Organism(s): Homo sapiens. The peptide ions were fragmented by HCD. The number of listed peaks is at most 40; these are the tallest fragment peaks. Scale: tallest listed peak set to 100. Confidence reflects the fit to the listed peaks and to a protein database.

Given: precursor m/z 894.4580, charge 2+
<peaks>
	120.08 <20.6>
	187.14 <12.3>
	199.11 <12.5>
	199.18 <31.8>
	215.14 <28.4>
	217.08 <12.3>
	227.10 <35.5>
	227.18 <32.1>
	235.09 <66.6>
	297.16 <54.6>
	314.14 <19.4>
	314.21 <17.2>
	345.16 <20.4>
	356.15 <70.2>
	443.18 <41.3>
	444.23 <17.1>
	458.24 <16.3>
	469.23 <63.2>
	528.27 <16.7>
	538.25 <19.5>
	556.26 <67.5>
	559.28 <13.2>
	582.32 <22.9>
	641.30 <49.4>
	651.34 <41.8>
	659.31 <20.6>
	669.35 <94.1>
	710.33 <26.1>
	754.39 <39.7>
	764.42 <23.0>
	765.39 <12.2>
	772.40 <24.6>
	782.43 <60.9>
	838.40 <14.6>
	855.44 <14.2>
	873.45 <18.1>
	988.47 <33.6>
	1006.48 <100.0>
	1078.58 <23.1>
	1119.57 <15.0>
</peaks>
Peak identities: 120.08 [F immonium], 187.14 [internal TL-CO], 199.11 [internal PE-CO], 199.18 [a_2], 215.14 [internal TL], 217.08 [y_2-H2O], 227.10 [internal PE], 227.18 [b_2], 235.09 [y_2], 297.16 [internal PAQ], 314.14 [internal SPE], 314.21 [b_3], 356.15 [internal PEE], 443.18 [internal SPEE], 469.23 [internal PEEL], 651.34 [b_6-H2O], 669.35 [b_6], 710.33 [y_7], 764.42 [b_7-H2O], 782.43 [b_7], 838.40 [y_8], 988.47 [y_10-H2O], 1006.48 [y_10], 1078.58 [b_10], 1119.57 [y_11]
Suggested sequence: LISPEELPAQFGGTLTD
Chance of being right: 90%
Competing matches: nothing close
Chemical formula: C80H126N18O28
Precursor error: +1.4 ppm
Explained intensity: 72%
Bonds covered: 7 of 16
Protein: SEC14-like protein 3 (SEC14L3, Q9UDX4)
Location: 231-247
Organism: Homo sapiens
Measured neutral mass: 1786.901 Da
Order not fixed by the main ion series: P4-E6, P8-A9, F11-L15, T16-D17